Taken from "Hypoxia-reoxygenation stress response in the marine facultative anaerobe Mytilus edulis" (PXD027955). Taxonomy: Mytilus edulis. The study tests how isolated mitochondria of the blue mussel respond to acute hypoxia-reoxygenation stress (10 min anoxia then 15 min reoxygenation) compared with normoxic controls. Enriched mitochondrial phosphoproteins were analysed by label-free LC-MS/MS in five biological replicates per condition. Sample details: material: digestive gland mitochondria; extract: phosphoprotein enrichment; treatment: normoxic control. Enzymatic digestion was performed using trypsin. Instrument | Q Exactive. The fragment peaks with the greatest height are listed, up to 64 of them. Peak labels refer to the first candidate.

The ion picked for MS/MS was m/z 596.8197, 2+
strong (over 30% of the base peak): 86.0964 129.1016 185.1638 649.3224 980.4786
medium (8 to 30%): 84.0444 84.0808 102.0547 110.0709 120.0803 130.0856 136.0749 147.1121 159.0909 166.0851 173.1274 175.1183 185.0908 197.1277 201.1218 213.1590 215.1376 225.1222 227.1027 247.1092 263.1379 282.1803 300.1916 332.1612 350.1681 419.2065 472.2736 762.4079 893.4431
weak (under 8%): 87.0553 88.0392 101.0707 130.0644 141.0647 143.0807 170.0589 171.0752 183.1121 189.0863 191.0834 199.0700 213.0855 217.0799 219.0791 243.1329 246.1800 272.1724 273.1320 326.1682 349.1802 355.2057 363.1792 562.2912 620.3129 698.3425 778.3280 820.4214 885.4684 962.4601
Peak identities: 86.0964 -> Imm-L/I; 87.0553 -> Imm-N; 173.1274 -> int(IS-CO); 175.1183 -> y1; 183.1121 -> int(IS-H2O); 185.1638 -> a2; 191.0834 -> int(SM-CO); 201.1218 -> int(IS); 213.1590 -> b2; 219.0791 -> int(SM); 282.1803 -> b3-H2O; 300.1916 -> b3; 332.1612 -> int(ISM); 349.1802 -> y3; 562.2912 -> y5; 649.3224 -> y6; 762.4079 -> y7; 893.4431 -> y8; 962.4601 -> y9-H2O; 980.4786 -> y9
Putative IDs: {"VISMISNVSSR": "99%"}
Modifications: none | Monoisotopic mass: 1191.6282 Da | Error: -2.8 ppm | Intensity explained: 46% | Bonds covered: 7 of 10 | Protein match: ubiquitinyl hydrolase 1 (MEDL_16829, A0A8S3R4V8) | Stretches of unproven order: V1-I2, N7-V8